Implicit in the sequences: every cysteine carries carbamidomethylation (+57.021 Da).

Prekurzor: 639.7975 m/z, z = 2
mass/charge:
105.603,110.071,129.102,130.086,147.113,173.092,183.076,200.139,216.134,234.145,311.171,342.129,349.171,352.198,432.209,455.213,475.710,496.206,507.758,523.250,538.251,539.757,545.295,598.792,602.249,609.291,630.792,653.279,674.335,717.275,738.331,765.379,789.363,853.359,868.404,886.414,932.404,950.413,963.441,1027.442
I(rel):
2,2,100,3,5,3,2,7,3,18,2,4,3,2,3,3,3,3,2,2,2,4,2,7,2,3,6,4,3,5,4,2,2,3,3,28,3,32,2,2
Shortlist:
- EAKPDELM(ox)DSK, 0.98
Precursor error: -0.4 ppm; Source protein: Vesicle-associated membrane protein-associated protein A (VAPA, Q9P0L0); Residues: 115-125
Assignments: 129.102: y1-H2O, 130.086: y1-NH3, 147.113: y1, 173.092: a2, 183.076: b2-H2O, 216.134: y2-H2O, 234.145: y2, 311.171: b3-H2O, 342.129: PDE internal, 349.171: y3, 432.209: y4-CH4SO, 455.213: PDEL internal, 475.710: y8++, 496.206: y4, 507.758: y9-CH4SO++, 523.250: b5-H2O, 539.757: y9++, 545.295: y5-CH4SO, 602.249: PDELM(ox) internal, 609.291: y5, 630.792: precursor-H2O++, 653.279: b6-NH3, 674.335: y6-CH4SO, 717.275: PDELM(ox)D internal, 738.331: y6, 765.379: b7-H2O, 789.363: y7-CH4SO, 853.359: y7, 886.414: y8-CH4SO, 932.404: y8-H2O, 950.413: y8, 1027.442: b9-H2O

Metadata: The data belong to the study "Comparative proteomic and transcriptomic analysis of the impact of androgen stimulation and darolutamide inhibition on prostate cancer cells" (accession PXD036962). Sample organism: Homo sapiens. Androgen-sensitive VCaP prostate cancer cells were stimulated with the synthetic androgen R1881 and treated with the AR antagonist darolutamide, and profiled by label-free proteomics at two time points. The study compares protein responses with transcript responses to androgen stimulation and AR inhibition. Sample conditions: strain: VCaP; material: prostate cancer cell line. The peptides result from digestion with trypsin. Fragmentation was carried out by HCD, with Q Exactive Plus as the instrument.